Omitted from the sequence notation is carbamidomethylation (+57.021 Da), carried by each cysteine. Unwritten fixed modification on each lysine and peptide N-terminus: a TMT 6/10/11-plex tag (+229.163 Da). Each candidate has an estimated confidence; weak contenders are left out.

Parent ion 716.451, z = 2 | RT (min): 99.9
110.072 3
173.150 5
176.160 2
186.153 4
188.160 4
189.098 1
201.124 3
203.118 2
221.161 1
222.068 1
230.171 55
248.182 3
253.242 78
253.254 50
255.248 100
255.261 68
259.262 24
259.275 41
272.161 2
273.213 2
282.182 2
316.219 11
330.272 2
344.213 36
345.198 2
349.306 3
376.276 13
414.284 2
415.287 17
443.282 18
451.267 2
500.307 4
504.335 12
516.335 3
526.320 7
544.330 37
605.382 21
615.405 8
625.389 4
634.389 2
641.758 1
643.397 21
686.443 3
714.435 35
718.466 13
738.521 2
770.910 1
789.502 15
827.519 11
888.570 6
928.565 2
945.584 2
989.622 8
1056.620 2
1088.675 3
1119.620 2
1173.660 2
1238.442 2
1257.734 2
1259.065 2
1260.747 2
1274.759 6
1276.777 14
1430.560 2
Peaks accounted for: 376.276 [y(1)], 504.335 [y(2)], 605.382 [y(3)], 718.466 [y(4)], 789.502 [y(5)], 888.570 [y(6)], 989.622 [y(7)], 344.213 [b(1)], 443.282 [b(2)], 544.330 [b(3)], 643.397 [b(4)], 714.435 [b(5)], 827.519 [b(6)], 928.565 [b(7)], 1056.620 [b(8)], 526.320 [b(3)-H2O], 625.389 [b(4)-H2O], 316.219 [a(1)], 415.287 [a(2)], 516.335 [a(3)], 615.405 [a(4)], 686.443 [a(5)], 272.161 [TVA internal], 230.171 [intact tag]
Likeliest peptide: NVTVALTQK
Estimated confidence: secure
Chemical formula: C58[13C]8H116N14[15N]2O18; Monoisotopic mass: 1430.8863 Da; Matched intensity: 44%; Bond coverage: 8 of 8; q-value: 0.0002; Species: Mytilus galloprovincialis; Observed mass: 1430.887 Da; Order not fixed by the main ion series: none

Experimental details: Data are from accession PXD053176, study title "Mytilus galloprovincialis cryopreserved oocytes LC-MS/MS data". Organism of origin: Mytilus galloprovincialis. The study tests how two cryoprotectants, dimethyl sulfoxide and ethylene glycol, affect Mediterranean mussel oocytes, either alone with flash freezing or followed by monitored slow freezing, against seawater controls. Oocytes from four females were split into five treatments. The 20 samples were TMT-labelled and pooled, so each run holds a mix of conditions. The digest was prepared with trypsin. Acquisition was done on LTQ Orbitrap Elite.